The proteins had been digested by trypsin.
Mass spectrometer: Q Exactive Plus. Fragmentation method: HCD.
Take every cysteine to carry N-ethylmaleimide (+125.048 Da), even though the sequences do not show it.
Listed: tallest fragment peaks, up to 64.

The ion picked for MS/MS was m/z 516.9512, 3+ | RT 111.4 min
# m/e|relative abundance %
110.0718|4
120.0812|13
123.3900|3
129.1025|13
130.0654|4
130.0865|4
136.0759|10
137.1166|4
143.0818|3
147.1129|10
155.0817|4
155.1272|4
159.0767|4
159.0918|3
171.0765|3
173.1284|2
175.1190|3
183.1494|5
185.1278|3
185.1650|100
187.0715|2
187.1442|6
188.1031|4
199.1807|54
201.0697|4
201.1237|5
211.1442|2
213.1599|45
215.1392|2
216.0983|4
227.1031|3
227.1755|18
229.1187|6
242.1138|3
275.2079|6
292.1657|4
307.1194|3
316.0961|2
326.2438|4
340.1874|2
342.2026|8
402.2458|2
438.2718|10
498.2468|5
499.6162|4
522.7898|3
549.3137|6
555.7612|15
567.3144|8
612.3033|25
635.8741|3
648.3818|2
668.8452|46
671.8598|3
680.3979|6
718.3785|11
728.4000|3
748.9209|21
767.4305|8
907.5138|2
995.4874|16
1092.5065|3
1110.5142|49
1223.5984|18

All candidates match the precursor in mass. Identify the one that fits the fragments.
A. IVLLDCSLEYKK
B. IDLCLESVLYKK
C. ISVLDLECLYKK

Choice A, IVLLDCSLEYKK. Matched ions (b and y): 16 for A, 6 for B and 5 for C.

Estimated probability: 99%
Ion assignments: y1-H2O+ (129.1025), y1-NH3+ (130.0865), imm(Y) (136.0759), y1+ (147.1129), SL-CO internal (173.1284), a2+ (185.1650), LL-CO internal (199.1807), SL internal (201.1237), b2+ (213.1599), LL internal (227.1755), LD internal (229.1187), y2+ (275.2079), YK internal (292.1657), CS internal (316.0961), b3+ (326.2438), LLD internal (342.2026), y3+ (438.2718), y7++ (498.2468), y8++ (555.7612), y4+ (567.3144), y9++ (612.3033), y10++ (668.8452), y5+ (680.3979), y11++ (718.3785), y6+ (767.4305), y7+ (995.4874), y8-H2O+ (1092.5065), y8+ (1110.5142), y9+ (1223.5984)